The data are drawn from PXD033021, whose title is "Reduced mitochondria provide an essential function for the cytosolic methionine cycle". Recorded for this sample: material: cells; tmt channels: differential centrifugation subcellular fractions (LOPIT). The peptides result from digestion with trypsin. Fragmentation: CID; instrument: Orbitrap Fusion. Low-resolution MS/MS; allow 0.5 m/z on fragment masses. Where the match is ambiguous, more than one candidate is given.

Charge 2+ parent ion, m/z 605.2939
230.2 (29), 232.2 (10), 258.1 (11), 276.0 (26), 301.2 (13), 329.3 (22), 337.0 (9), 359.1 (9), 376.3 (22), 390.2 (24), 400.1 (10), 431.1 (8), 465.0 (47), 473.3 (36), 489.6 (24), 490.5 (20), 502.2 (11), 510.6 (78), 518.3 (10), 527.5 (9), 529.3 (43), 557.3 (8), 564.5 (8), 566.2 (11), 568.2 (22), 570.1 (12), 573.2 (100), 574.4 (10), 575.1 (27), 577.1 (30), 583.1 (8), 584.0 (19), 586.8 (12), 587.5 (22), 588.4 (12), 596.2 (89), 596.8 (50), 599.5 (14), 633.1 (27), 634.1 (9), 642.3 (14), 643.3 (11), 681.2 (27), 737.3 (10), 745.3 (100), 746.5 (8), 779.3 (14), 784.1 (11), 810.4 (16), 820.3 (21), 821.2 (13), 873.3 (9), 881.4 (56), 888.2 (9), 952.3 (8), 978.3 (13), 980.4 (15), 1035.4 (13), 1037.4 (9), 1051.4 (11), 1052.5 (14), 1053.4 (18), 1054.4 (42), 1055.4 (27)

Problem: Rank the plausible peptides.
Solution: (+42.01)-M(+15.99)M(+15.99)QPASNK(+229.16) 0.99

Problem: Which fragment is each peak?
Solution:
376.3  y1+
577.1  y3+
745.3  y5+
873.3  y6+
510.6  y7++
337.0  b2+
465.0  b3+
633.1  b5+
359.1  y1-NH3+
596.2  prec-H2O++
634.1  b5+ M+1
746.5  y5+ M+1

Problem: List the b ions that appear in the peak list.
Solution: b2, b3 and b5.